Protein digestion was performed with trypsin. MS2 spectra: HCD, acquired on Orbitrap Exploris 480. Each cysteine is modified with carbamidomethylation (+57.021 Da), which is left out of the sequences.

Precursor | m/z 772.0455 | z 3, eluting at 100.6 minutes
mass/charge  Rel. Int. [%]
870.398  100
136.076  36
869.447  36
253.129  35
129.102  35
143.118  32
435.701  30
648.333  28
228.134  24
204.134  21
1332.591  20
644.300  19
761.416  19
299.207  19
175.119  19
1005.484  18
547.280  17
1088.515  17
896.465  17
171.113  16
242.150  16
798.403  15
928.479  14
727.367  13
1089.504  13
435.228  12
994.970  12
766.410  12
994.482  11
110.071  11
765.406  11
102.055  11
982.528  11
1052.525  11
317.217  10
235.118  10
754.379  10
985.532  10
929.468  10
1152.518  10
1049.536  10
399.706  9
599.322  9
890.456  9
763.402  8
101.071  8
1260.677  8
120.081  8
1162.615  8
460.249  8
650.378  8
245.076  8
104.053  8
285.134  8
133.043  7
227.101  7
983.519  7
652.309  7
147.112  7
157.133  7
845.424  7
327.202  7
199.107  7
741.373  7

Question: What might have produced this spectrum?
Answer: EREALQAAIDECYDYGLLGK
Est. probability: 0.90

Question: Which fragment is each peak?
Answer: imm(Q) = 101.071, a(1) = 102.055, y(1)-H2O = 129.102, imm(C(cam)) = 133.043, imm(Y) = 136.076, y(1) = 147.112, y(2) = 204.134, y(3)-H2O = 299.207, y(3) = 317.217, b(7)^2 = 399.706, b(8)^2 = 435.228, b(5) = 599.322, y(6) = 650.378, b(6) = 727.367, y(7) = 765.406, b(7) = 798.403, b(8) = 869.447, y(8) = 928.479, b(9) = 982.528, y(9) = 1088.515, y(11) = 1332.591
Apparently also in the isolation window: GLGVAEVSHQAIM(+15.99)DELTSVADR, charge 3, m/z 772.05; its peaks: b(2) = 171.113, y(1) = 175.119, b(3) = 228.134, b(4) = 327.202, y(4) = 460.249, y(5) = 547.280, y(6) = 648.333, y(7) = 761.416, y(8) = 890.456, y(9) = 1005.484, b(11) = 1049.536, y(10) = 1152.518, b(12) = 1162.615